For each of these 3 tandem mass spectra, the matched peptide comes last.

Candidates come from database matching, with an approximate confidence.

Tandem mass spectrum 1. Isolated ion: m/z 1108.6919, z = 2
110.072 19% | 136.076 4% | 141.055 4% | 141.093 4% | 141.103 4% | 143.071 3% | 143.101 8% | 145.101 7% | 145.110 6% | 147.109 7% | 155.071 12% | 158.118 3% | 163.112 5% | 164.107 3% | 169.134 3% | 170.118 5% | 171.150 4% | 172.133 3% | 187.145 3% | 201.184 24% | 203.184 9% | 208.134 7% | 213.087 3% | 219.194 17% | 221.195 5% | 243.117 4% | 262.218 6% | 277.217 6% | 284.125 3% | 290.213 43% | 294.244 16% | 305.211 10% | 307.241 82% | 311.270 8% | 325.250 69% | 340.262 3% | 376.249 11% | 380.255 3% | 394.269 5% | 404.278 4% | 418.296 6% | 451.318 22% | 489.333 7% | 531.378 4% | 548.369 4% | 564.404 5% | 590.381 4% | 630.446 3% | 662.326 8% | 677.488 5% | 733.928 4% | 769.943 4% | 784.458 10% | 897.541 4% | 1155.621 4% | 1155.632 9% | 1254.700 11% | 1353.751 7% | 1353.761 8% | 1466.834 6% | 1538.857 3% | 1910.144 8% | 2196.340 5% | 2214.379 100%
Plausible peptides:
1. [iTRAQ8plex]-ALTGHLEEVVLALLK[iTRAQ8plex] with an M+2 precursor 0.90
Explained intensity: 34%; Bond coverage: 12 of 14
Fragment annotation:
ion	m/z
imm H	110.072
tag ion	305.211
b1	376.249
y1	451.318
b2	489.333
y2	564.404
b3	590.381
y3	677.488
b11++	733.928
b5	784.458
b6	897.541
b8	1155.632
b9	1254.700
b10	1353.761
b11	1466.834
parent	2214.379

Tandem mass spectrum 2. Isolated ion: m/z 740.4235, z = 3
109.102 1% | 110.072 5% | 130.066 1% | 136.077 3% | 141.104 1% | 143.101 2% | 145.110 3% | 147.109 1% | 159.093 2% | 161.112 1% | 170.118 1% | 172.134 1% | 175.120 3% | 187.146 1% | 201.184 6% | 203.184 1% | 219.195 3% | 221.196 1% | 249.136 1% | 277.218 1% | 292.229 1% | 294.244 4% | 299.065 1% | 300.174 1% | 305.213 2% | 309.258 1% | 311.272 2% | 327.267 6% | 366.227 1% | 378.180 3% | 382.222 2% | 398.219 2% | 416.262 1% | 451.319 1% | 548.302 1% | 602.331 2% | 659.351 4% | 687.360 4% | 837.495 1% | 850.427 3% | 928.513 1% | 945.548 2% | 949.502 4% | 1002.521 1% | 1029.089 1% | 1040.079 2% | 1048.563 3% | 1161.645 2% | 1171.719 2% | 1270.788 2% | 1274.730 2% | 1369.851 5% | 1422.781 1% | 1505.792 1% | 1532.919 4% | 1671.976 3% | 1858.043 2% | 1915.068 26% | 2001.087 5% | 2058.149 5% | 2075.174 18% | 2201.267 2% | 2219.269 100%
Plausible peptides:
1. [iTRAQ8plex]-GGEALGRLLVVYPWTQR 0.99
Explained intensity: 53%; Bond coverage: 9 of 16; Cleavage: one end was not made by the enzyme
Fragment annotation:
ion	m/z
imm Y	136.077
imm W	159.093
y1	175.120
tag ion	305.213
b3	548.302
y5	687.360
y6	850.427
b7-NH3	928.513
b7	945.548
y7	949.502
y8	1048.563
y9	1161.645
b9	1171.719
b10	1270.788
y10	1274.730
b11	1369.851
b12	1532.919
y14	1671.976
y16	1858.043
parent	2219.269

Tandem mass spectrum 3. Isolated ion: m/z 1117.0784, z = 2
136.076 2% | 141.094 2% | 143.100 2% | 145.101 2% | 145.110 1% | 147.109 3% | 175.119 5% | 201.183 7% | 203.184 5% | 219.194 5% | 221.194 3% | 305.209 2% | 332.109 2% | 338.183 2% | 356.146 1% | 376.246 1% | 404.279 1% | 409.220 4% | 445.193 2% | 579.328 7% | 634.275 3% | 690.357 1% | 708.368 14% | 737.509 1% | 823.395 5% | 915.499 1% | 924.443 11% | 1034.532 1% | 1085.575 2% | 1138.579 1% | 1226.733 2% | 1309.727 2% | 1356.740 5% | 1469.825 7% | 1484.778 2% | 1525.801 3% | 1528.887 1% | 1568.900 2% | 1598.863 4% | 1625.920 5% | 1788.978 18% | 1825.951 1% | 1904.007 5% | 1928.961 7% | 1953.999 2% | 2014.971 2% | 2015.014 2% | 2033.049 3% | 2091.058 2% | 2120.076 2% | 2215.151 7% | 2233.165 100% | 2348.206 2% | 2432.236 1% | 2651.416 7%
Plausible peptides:
1. LSEDYGVLK[iTRAQ8plex]TDEGIAYR 0.99
Explained intensity: 71%; Bond coverage: 15 of 16
Fragment annotation:
ion	m/z
imm Y	136.076
y1	175.119
tag ion	305.209
internal SED	332.109
y2	338.183
y3	409.220
b4	445.193
y5	579.328
y6-H2O	690.357
y6	708.368
y7	823.395
y8	924.443
b9	1309.727
y9	1356.740
y10	1469.825
b11	1525.801
y11	1568.900
y12	1625.920
y13	1788.978
y14	1904.007
y15	2033.049
y16	2120.076
parent	2233.165

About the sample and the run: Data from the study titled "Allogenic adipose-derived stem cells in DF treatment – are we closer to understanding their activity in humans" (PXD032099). The sample derives from Homo sapiens. Recorded for this sample: material: wound scraping; clinical group: neuropathic diabetic foot ulcer. Proteins were proteolysed with trypsin. For these measurements the instrument was Q Exactive. The peak lists were processed by MaxQuant, which moves fragments of known charge to their 1+ m/z.